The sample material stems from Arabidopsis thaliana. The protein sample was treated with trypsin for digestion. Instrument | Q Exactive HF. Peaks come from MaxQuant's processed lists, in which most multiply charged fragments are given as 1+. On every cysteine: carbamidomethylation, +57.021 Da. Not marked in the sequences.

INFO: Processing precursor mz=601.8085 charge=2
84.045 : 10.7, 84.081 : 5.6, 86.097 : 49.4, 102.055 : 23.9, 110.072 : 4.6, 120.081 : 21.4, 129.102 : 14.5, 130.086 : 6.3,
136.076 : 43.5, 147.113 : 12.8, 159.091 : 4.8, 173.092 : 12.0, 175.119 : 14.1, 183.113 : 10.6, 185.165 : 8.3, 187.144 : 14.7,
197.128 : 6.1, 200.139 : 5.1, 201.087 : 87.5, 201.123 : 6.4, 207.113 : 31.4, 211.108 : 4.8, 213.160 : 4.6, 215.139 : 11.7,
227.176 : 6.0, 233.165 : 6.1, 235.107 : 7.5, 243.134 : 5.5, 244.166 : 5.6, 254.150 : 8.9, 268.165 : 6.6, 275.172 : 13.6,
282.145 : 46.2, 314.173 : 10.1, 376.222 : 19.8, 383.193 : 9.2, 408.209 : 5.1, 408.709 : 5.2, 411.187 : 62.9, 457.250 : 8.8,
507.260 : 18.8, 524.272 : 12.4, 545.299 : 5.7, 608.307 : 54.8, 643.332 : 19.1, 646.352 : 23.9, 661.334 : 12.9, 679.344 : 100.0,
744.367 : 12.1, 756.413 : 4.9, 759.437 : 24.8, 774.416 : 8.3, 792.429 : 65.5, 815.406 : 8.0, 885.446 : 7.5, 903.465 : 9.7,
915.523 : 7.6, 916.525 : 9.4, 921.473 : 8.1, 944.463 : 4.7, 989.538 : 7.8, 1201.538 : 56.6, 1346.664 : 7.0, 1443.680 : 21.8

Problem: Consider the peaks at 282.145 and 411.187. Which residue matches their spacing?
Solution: For a gap of 129.042, the match is glutamate (E), with residue mass 129.043.

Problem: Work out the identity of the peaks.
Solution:
y1 +K 147.113
y3 +GA 275.172
y4 +T 376.222
y5 +M 507.260
y6 +T 608.307
y7 +A 679.344
y8 +L 792.429
y9 +E 921.473
b2 +[-17.0265]-QV 211.108
b3 +A 282.145
b4 +E 411.187
b5 +L 524.272
y1-H2O 129.102
y1-NH3 130.086
y2-H2O 200.139
y2-NH3 201.123
y7-H2O 661.334
y8-H2O 774.416
y9-H2O 903.465
a1 84.045
a2 183.113
a3 254.150
a4 383.193
AT internal 173.092
AE internal 201.087
EL-CO internal 215.139
EL internal 243.134
AEL internal 314.173
K-NH3 immonium 84.081
L/I immonium 86.097
E immonium 102.055

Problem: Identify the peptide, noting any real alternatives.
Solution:
  [-17.0265]-QVAELATMTGAK - 99%

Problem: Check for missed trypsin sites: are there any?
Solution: There are none.

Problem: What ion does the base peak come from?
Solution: m/z 679.344 is identified as y7, representing the last 7 residues (ATMTGAK), charge 1+.